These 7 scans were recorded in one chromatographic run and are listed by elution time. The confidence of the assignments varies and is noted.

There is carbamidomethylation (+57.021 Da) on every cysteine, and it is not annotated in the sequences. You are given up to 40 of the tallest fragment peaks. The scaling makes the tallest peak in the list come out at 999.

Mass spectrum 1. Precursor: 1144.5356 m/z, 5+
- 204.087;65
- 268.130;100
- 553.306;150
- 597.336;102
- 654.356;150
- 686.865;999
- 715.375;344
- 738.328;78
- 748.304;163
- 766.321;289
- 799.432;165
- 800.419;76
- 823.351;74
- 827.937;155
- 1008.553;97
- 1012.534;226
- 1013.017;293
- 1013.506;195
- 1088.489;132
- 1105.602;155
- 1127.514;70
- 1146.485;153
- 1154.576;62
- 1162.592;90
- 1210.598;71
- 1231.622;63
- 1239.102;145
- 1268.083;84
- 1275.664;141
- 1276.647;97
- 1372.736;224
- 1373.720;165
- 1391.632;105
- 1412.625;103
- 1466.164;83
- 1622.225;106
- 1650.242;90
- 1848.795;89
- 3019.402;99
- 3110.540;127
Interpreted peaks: none
Proposed peptides: no confident match
Precursor neutral mass: 5717.642 Da

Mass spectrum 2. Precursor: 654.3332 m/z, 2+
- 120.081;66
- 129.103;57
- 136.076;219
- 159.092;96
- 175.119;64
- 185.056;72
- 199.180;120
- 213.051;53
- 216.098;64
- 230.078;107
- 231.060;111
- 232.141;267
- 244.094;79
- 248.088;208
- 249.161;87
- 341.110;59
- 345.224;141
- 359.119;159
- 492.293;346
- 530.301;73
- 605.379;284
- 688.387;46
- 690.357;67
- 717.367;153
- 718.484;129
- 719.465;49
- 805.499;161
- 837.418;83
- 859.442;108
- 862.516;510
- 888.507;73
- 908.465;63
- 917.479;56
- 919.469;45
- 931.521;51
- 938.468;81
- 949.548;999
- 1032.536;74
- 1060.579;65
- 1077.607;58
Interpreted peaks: none
Proposed peptides: unknown
Precursor neutral mass: 1306.652 Da
Some peaks fit a peptide that may have been co-isolated: DNQSGSLLFIGR, 2+, precursor 653.84. Ions: y1 175.119, b2 230.078, y2 232.141, y3 345.224, y4 492.293, y5 605.379, y7 805.499, y8 862.516, y9 949.548, y10 1077.607

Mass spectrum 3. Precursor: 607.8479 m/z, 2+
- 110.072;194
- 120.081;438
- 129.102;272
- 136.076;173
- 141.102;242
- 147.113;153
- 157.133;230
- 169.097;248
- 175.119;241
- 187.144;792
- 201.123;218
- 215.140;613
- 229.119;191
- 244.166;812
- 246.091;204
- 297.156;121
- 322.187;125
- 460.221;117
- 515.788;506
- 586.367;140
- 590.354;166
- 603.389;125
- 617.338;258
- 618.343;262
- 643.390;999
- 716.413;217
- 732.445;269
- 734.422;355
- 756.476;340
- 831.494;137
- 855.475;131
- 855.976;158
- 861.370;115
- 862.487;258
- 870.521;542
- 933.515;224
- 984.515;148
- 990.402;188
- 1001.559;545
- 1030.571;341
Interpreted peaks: none
Proposed peptides: no peptide assigned
Precursor neutral mass: 1213.681 Da
Some peaks fit a peptide that may have been co-isolated: TLMNLGGLAVAR, 2+, precursor 608.35. Ions: y1 175.119, b2 215.140, b4 460.221, y6 586.367, y7 643.390, y8 756.476, y9 870.521, y10 1001.559

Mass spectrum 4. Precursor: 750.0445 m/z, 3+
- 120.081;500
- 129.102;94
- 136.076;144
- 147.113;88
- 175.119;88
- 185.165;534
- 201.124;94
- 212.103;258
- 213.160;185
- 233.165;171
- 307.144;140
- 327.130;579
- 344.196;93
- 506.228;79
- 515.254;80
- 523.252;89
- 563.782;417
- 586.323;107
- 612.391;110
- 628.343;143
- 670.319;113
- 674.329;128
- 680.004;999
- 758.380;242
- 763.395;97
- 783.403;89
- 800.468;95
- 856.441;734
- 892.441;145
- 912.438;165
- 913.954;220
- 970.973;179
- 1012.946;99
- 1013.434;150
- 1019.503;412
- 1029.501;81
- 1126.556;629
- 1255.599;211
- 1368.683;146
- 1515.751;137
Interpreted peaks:
175.119	y1
612.391	y5
800.468	y7
120.081	imm. F
Proposed peptides:
#1 FSVSLQHFCGGDLSTPIQVR: tentative
Precursor neutral mass: 2247.112 Da
Likely co-fragmented peptide: VLPNDPVFLEPHEELTLCK, 3+, precursor 750.72. Ions: y1 147.113, b2 213.160, y2 307.144, y7 892.441, y8 1029.501, y9 1126.556, y10 1255.599, y11 1368.683, y12 1515.751

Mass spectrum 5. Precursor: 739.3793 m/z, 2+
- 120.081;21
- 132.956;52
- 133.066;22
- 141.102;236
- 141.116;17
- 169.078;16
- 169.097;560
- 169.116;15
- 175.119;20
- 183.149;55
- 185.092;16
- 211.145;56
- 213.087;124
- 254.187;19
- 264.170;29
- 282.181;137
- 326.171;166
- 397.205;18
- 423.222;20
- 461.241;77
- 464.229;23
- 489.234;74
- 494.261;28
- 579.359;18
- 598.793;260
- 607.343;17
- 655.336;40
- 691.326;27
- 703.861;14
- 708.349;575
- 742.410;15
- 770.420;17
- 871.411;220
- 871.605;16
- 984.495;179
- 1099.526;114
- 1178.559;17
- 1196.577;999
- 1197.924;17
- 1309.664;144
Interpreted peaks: none
Proposed peptides: none found
Precursor neutral mass: 1476.744 Da

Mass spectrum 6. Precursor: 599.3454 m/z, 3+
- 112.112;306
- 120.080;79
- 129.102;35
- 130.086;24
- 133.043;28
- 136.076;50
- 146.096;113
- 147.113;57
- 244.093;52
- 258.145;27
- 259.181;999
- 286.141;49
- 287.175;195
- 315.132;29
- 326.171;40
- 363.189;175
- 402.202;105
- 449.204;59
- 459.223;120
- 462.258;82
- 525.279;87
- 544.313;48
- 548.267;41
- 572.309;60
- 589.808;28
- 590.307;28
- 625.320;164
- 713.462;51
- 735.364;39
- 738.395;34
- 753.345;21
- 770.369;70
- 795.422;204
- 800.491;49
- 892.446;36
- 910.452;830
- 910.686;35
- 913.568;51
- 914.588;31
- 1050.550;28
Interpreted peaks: none
Proposed peptides: unassigned
Precursor neutral mass: 1795.014 Da

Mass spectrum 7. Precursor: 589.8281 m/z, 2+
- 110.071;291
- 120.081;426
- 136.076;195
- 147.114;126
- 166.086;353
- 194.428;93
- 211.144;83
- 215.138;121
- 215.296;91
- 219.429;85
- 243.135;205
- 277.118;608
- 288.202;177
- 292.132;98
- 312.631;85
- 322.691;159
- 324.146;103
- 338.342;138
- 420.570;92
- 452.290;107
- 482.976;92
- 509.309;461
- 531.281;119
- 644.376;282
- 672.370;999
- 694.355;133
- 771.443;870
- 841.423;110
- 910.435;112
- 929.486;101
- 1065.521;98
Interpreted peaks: none
Proposed peptides: not identified
Precursor neutral mass: 1177.642 Da

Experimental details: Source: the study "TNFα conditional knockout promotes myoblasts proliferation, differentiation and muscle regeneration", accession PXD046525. The origin of the sample is Mus musculus. Conditions of this sample: material: primary myoblasts; genotype: floxed control (Tnf flox); time: 2 days differentiation; extract: nuclear protein fraction. Protein digestion was performed with trypsin. Which instrument and fragmentation? Orbitrap Exploris 480 and HCD.